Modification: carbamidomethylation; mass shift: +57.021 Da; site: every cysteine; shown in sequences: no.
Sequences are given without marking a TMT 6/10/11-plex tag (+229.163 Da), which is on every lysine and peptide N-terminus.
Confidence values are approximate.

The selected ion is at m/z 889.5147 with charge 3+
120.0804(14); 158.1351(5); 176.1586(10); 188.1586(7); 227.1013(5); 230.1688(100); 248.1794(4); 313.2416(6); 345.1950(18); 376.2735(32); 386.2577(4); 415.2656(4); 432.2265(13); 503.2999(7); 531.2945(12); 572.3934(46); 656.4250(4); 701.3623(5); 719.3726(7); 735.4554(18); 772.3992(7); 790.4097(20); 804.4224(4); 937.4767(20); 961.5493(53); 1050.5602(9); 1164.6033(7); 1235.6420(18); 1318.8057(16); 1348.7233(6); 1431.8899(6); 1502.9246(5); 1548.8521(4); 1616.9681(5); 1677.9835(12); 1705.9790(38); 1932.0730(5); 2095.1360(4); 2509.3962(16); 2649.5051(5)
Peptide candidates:
  DSVSTAFINALKPEYPVK [0.99]
PTMs: only the fixed ones | Molecular formula: C115[13C]12H203N24[15N]3O34 | Monoisotopic mass: 2665.5299 Da | Matched intensity: 88% | Backbone bonds with an ion: 14 of 17 | Protein match: Dystroglycan 1 (NEMVEDRAFT_v1g244701, A7SEJ5) | Protein positions: 950-967 | Protein's organism: Nematostella vectensis
Peak annotations: tag ion (230.17); y6 (961.55); y3 (572.39); b12 (1705.98); y1 (376.27); b6 (790.41); b7 (937.48); b10 (1235.64); b1 (345.20); y4 (735.46); y7 (1318.81); immonium F (120.08); b2 (432.23); b3 (531.29); a12 (1677.98); b8 (1050.56); b5 (719.37); b6-H2O (772.40); a3 (503.30); b9 (1164.60); b11 (1348.72); y8 (1431.89); y10 (1616.97); b14 (1932.07); int. PE (227.10); y9 (1502.92); b5-H2O (701.36); int. NALK (656.43); b15 (2095.14)

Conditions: Taxonomy: Nematostella vectensis. Recorded for this sample: material: decellularized mesoglea (extracellular matrix). Proteins were digested with trypsin. What were the spectra measured on? Q Exactive.